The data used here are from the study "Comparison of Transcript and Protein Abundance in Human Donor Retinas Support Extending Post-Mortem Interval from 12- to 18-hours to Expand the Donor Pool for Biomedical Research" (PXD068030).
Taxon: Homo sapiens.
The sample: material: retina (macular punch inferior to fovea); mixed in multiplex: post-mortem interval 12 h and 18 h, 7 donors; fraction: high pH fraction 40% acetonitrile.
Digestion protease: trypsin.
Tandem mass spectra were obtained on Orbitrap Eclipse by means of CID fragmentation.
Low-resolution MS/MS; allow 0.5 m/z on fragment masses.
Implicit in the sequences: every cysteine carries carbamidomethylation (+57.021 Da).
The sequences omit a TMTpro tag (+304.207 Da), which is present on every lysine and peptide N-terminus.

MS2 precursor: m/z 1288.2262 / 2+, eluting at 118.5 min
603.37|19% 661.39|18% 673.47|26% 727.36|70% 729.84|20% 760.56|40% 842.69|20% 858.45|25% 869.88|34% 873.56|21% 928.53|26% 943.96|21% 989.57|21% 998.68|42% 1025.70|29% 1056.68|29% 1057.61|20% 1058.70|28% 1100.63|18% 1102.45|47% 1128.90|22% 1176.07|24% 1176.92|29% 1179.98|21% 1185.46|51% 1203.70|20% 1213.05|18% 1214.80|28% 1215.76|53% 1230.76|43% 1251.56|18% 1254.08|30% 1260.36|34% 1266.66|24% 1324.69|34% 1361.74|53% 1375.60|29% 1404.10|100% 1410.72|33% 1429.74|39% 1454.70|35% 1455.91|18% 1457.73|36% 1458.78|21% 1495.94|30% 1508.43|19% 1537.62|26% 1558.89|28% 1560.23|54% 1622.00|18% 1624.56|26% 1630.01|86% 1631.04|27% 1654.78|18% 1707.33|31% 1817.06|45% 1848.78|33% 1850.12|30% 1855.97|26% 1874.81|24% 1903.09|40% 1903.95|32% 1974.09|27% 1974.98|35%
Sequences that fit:
#1 ALLASWATQDSATLDALLAALR - 99%
PTMs: only the fixed ones | Chemical formula: C109[13C]7H192N28[15N]2O35 | Theoretical neutral mass: 2574.4342 Da | Precursor error: +1.4 ppm | Intensity explained: 35% | Bond coverage: 10 of 21 | Protein: Tumor necrosis factor receptor superfamily member 16 (NGFR, P08138) | Location: 385-406 | Species: Homo sapiens | Measured neutral mass: 2574.438 Da | Residues the ladder does not order: A1-L3, Q9-D10, S11-A12, T13-L14, A16-R22
Explained peaks: 727.36 -> y7 | 842.69 -> y8 | 1056.68 -> y10 | 1214.80 -> y12 | 1457.73 -> y14 | 1558.89 -> y15 | 1630.01 -> y16 | 1903.09 -> y18 | 1974.09 -> y19 | 673.47 -> b4 | 760.56 -> b5 | 1361.74 -> b10 | 1848.78 -> b15 | 928.53 -> b6-H2O | 989.57 -> a7 | 1100.63 -> b8-H2O or y21++ | 1057.61 -> y10 iso1 | 1458.78 -> y14 iso1 | 1631.04 -> y16 iso1 | 1903.95 -> y18 iso1 | 1974.98 -> y19 iso1